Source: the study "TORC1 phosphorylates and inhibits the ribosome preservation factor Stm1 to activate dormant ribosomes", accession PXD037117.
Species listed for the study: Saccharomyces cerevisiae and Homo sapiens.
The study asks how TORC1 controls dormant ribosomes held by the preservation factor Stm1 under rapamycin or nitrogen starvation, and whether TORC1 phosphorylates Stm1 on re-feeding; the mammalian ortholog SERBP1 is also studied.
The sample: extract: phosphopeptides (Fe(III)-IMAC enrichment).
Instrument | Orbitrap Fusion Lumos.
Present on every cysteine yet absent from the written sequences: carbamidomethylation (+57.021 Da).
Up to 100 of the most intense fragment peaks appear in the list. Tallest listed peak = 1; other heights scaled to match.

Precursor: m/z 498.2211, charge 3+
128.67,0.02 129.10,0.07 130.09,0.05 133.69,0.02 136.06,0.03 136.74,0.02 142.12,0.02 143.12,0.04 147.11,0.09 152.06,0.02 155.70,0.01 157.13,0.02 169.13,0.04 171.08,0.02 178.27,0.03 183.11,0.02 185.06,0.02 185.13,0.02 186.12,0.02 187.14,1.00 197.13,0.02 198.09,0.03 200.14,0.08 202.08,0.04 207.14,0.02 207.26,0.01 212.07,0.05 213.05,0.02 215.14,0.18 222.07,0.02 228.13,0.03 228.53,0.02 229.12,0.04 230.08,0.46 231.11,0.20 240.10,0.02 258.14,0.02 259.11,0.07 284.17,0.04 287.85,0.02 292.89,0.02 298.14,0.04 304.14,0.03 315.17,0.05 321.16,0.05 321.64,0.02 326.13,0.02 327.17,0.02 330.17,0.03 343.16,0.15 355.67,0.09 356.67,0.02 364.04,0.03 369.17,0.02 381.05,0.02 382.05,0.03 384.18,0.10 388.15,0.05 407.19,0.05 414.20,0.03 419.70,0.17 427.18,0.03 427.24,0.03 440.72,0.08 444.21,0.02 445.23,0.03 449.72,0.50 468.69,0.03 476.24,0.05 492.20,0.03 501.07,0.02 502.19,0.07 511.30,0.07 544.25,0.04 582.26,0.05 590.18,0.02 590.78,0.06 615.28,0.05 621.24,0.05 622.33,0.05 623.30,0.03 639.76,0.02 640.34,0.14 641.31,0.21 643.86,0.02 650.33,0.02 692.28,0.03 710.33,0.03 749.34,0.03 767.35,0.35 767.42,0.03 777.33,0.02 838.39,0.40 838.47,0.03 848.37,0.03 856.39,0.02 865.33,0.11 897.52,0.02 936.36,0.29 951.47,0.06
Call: TLDNIAGS(+79.97)PHMEK (confident, 99%)
Theoretical neutral mass: 1491.6429 Da | Precursor mass error: -1.0 ppm | Bond coverage: 9 of 12 | Precursor neutral mass: 1491.641 Da
Interpreted peaks: 129.10 (y1-H2O), 130.09 (y1-NH3), 147.11 (y1), 157.13 (int(IA-CO)), 185.13 (int(IA)), 187.14 (a2), 197.13 (b2-H2O), 200.14 (int(NI-CO)), 202.08 (int(DN-CO)), 215.14 (b2), 228.13 (int(NI)), 229.12 (int(LD)), 230.08 (int(DN)), 258.14 (y2-H2O), 321.16 (y5++), 330.17 (b3), 343.16 (int(LDN)), 355.67 (y6-H3PO4++), 384.18 (y7-H3PO4++), 407.19 (y3), 414.20 (int(DNIA)), 419.70 (y8-H3PO4++), 427.18 (b4-NH3), 444.21 (b4), 468.69 (y8++), 476.24 (y9-H3PO4++), 544.25 (y4), 590.78 (y11-H3PO4++), 623.30 (y5-H2O), 639.76 (y11++), 641.31 (y5), 710.33 (y6-H3PO4), 767.35 (y7-H3PO4), 838.39 (y8-H3PO4), 865.33 (y7), 936.36 (y8), 951.47 (y9-H3PO4)